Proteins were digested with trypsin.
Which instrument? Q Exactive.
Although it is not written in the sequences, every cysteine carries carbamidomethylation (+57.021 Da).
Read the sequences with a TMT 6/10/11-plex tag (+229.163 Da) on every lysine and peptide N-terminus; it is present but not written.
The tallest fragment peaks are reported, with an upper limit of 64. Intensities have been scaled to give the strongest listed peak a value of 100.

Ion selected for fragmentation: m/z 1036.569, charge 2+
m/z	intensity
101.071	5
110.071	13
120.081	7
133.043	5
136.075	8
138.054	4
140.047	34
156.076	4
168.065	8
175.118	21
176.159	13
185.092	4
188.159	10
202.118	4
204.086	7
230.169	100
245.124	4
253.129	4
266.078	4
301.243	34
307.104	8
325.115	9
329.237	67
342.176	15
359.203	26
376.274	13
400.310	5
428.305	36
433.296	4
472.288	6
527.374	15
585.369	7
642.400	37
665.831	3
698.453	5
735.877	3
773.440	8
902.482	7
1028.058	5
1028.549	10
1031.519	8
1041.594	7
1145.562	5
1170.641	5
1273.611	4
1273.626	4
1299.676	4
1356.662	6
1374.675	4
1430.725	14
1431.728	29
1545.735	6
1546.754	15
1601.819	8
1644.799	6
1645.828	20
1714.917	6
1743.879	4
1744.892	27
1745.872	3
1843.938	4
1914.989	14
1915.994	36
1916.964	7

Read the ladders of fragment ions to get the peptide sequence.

Precursor neutral mass is 2071.123 Da (m/z 1036.569, charge state 2+).

y ladder (C-terminus first), start = water + proton (19.018):
y1 175.118: +156.100 = R
y3 359.203: +184.085 = possibly P + S (order not shown)
y4 472.288: +113.085 = L/I
y5 585.369: +113.081 = L/I
y6 698.453: +113.084 = L/I
y? 1041.594: +343.141 = an unassigned stretch
y? 1170.641: +129.047 = E
y? 1299.676: +129.035 = E
y? 1430.725: +131.049 = M
y? 1743.879: +313.154 = an unassigned stretch
Gap from the last y ion to MH+: 328.25 = V with the terminal +229.16

The b ions, taken from the N-terminus, build up from a proton (1.007):
b1 329.237: +328.230 = V with the terminal +229.16
b2 428.305: +99.068 = V
b3 527.374: +99.069 = V
b4 642.400: +115.026 = D
b5 773.440: +131.040 = M
b6 902.482: +129.042 = E
b7 1031.519: +129.037 = E
b8 1145.562: +114.043 = N
b9 1273.626: +128.064 = Q
b10 1374.675: +101.049 = T

That gives VVVDMEENQTLLL[gap 184.085]R; these steps do not settle the rest. Mass does not tell L from I, so L stands for either.

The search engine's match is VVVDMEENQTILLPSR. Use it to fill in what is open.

The gap of 184.085 is PS, calculated 184.085.
Total: 2071.119 Da calculated, 2071.123 Da from the precursor.

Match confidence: 99%
Matched peaks:
imm. Q 101.071
y1 175.118
int. PS 185.092
intact tag 230.169
y2-NH3 245.124
a1 301.243
b1 329.237
y3-NH3 342.176
y3 359.203
a2 400.310
b2 428.305
y4 472.288
b3 527.374
y5 585.369
b4 642.400
y6 698.453
b5 773.440
b6 902.482
precursor-NH3++ 1028.058
b7 1031.519
y9 1041.594
b8 1145.562
y10 1170.641
b9 1273.626
y11 1299.676
b10-H2O 1356.662
b10 1374.675
y12 1430.725
y15 1743.879